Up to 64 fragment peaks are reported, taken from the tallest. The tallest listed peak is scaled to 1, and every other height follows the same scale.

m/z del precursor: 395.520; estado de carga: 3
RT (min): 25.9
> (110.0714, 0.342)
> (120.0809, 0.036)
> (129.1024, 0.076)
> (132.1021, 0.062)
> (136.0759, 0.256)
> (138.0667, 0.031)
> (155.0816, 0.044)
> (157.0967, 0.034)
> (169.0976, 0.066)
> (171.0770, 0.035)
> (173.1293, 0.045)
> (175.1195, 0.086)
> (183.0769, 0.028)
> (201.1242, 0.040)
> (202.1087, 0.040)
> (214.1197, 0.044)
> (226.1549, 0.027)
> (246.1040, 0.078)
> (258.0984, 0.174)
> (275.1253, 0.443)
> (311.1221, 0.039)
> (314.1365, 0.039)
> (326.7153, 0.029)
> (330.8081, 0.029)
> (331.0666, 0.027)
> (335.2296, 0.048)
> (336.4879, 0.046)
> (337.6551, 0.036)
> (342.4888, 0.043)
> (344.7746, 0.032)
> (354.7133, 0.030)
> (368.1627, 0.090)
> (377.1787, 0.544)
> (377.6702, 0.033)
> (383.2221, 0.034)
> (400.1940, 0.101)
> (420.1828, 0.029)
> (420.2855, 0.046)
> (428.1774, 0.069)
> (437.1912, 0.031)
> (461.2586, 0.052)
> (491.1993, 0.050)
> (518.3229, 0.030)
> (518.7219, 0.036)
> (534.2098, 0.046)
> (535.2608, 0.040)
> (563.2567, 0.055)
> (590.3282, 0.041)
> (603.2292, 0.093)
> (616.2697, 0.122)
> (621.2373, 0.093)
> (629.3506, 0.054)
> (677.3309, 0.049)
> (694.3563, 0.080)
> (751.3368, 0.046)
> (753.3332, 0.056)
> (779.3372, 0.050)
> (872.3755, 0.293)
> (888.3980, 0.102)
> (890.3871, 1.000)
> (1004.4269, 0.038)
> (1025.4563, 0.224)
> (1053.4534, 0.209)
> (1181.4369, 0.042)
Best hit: HHTDQRDYI - confident
Modifications: none
Formula: C50H73N17O17
Calculated monoisotopic mass: 1183.5370 Da
Intensity explained: 52%
Backbone bonds with an ion: 4 of 8
From protein: E3 ubiquitin-protein ligase ZFP91 (ZFP91, Q96JP5)
Taxon: Homo sapiens
Annotated peaks:
mz,ion
132.1021,y1
694.3563,y5
275.1253,b2
138.0667,b2++
491.1993,b4
246.1040,b4++
890.3871,b7
1053.4534,b8
677.3309,y5-NH3
872.3755,b7-H2O
1025.4563,a8
400.1940,internal-DQR
563.2567,internal-QRDY
110.0714,imm. H
136.0759,imm. Y

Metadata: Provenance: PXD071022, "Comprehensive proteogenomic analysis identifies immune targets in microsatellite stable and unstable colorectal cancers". The sample under study is from Homo sapiens. Sample conditions: material: primary tumor tissue (colon); clinical group: colorectal adenocarcinoma; extract: HLA class I peptides (W6/32 immunoprecipitation). Prep note: protease digestion skipped. These spectra were measured on Orbitrap Ascend.